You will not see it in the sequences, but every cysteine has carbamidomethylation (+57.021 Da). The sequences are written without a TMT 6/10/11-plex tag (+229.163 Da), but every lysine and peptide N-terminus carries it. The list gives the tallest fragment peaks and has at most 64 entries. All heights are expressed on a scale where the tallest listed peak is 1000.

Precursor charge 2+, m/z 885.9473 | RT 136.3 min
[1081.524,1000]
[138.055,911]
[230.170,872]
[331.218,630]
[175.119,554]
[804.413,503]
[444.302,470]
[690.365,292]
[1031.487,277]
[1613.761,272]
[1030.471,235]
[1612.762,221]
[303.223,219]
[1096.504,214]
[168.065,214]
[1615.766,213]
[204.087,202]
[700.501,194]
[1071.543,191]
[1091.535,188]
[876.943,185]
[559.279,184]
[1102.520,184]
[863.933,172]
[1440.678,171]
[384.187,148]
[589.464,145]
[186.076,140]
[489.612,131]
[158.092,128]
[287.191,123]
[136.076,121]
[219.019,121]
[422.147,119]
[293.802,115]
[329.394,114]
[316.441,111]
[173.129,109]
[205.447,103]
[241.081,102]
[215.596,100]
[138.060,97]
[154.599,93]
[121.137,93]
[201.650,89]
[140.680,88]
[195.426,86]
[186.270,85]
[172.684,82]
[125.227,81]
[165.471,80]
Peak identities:
175.12: y1 +R
1081.52: y10
1440.68: y13 +LMD
331.22: b1 +T
444.30: b2 +L
690.37: b4 +MD
804.41: b5 +N
158.09: y1-NH3
559.28: y6-NH3
303.22: a1
876.94: precursor-H2O²⁺
136.08: Y immonium
230.17: tag ion
Ranking:
- TLMDNYEVSGGTVR	90%
Mods: only the fixed ones | Error: -1.2 ppm | Explained intensity: 46% | Bond coverage: 5 of 13 | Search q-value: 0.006 | From protein: Nuclear factor NF-kappa-B p105 subunit (NFKB1, P19838) | Neutral mass: 1769.880 Da | Stretches of unproven order: M3-D4, Y6-V13

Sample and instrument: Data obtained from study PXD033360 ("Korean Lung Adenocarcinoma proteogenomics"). The material is from Homo sapiens. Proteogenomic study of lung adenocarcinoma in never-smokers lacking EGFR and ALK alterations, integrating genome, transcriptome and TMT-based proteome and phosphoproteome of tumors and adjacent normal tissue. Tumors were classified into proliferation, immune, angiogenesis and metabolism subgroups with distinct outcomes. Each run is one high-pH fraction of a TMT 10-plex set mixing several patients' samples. Conditions of this sample: material: lung tissue; clinical group: never-smoker lung adenocarcinoma without EGFR or ALK alteration; extract: tryptic peptides, high-pH reversed-phase fraction, global proteome; fraction: 11. Cleaved with trypsin. Data were collected with HCD fragmentation on Q Exactive.